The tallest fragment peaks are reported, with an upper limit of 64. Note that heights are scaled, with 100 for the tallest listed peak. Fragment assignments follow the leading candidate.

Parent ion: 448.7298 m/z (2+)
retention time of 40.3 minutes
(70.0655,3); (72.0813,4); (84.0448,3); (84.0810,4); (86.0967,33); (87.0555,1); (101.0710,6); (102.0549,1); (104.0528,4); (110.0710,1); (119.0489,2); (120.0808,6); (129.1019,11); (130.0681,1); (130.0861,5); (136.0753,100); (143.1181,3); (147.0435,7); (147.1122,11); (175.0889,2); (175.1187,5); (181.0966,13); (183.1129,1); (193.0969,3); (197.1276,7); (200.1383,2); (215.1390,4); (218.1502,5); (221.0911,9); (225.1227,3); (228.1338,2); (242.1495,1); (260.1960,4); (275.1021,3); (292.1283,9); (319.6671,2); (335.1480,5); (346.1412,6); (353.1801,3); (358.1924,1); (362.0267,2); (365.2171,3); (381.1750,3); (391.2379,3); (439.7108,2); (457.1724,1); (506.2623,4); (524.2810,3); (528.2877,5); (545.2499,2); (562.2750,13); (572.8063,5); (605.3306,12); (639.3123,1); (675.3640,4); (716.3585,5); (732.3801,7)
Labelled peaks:
- 72.08: V immonium
- 84.04: Q-NH3 immonium
- 84.08: K-NH3 immonium
- 86.10: L/I immonium
- 101.07: Q immonium
- 104.05: M immonium
- 129.10: y1-H2O+
- 130.09: y1-NH3+
- 136.08: Y immonium
- 147.11: y1+
- 200.14: int QV-CO
- 228.13: int QV
- 260.20: y2+
- 275.10: b2-NH3+
- 292.13: b2+
- 346.14: int VDM
- 358.19: y6-H2O++
- 391.24: y3+
- 506.26: y4+
- 605.33: y5+
- 716.36: y6-NH3+
Ranking:
  YQVDMIK: 0.99
Monoisotopic mass: 895.4473 Da | Precursor error: -2.6 ppm | Share of listed intensity explained: 62% | Cleavages seen: 5 of 6 | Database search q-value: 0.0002 | Protein: Inosine-5'-monophosphate dehydrogenase (A0A7M7T9R4) | Organism: Nasonia vitripennis | Precursor neutral mass: 895.445 Da | Residues whose order the peaks leave open: Y1-Q2

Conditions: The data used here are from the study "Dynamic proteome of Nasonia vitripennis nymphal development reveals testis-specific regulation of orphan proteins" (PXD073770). The sample derives from Nasonia vitripennis. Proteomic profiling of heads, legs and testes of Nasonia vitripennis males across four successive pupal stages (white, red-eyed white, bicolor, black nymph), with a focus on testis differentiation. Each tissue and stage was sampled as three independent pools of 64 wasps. The proteins underwent trypsin digestion. Recorded on Q Exactive HF.